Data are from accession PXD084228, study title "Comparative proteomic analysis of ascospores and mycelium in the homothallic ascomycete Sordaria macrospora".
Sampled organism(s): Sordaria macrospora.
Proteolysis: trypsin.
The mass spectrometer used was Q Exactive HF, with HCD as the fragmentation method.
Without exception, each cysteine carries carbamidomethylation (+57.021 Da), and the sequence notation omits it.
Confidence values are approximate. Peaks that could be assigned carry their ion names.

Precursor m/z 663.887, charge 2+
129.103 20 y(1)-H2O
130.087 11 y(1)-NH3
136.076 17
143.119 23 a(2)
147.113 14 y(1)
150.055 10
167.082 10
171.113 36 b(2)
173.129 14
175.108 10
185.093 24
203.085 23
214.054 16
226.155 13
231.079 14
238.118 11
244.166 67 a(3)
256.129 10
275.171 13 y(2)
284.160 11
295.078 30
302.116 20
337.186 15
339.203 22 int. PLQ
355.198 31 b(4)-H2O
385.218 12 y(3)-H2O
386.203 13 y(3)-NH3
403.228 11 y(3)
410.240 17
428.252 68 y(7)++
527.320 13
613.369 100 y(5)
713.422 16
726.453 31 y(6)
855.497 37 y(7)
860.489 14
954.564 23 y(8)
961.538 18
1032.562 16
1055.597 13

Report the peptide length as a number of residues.
It has 12 residues.

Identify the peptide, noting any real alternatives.
  VATTVELPLQQK (99%)
Likely interfering peptide: M[+15.9949]M[+15.9949]ATFSVVPSPK, 2+, precursor 663.83. Ions: 295.078 b(2), 527.320 y(5), 713.422 y(7), 860.489 y(8), 961.538 y(9)